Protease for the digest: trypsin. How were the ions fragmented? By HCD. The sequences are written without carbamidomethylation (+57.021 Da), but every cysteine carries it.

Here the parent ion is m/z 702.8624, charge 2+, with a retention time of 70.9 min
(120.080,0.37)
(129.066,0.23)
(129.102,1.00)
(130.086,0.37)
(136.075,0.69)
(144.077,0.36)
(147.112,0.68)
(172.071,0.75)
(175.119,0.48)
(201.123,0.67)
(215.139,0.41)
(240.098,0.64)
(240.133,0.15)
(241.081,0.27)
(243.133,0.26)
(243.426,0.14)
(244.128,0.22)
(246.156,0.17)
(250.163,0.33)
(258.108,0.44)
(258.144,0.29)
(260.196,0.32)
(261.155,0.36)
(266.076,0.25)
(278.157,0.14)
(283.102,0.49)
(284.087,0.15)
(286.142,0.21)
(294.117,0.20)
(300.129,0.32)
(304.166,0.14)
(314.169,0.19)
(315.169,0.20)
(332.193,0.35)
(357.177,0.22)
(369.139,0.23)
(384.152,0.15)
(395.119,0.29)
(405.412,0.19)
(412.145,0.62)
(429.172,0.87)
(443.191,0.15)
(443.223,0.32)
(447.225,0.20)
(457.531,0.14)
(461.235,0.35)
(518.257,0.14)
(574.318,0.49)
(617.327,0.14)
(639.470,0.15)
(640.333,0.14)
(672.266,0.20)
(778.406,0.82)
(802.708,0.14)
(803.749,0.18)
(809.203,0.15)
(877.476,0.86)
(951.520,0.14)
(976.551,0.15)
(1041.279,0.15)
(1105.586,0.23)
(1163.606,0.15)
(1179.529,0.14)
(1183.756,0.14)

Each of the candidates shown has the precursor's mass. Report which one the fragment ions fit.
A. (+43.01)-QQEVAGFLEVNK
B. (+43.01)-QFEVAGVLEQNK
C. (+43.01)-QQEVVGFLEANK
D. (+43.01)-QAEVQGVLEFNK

(+43.01)-QQEVVGFLEANK, choice C. b and y ions that find a matching peak: 9 for A, 5 for B, 13 for C and 4 for D.

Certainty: 99%
What each peak is: 129.102 -> y(1)-18; 429.172 -> b(3); 877.476 -> y(8); 778.406 -> y(7); 172.071 -> b(1); 147.112 -> y(1); 240.098 -> internal QE-18; 412.145 -> b(3)-17; 574.318 -> y(5); 283.102 -> b(2)-17; 258.108 -> internal QE; 215.139 -> internal LE-28; 120.080 -> F immonium; 130.086 -> y(1)-17; 144.077 -> a(1); 261.155 -> y(2); 332.193 -> y(3); 461.235 -> y(4); 300.129 -> b(2); 443.223 -> y(4)-18; 243.133 -> internal LE; 1105.586 -> y(10); 244.128 -> y(2)-17; 357.177 -> internal QEV; 315.169 -> y(3)-17; 447.225 -> internal GFLE; 314.169 -> internal LEA; 976.551 -> y(9); 617.327 -> y(11)^2+; 304.166 -> internal VGF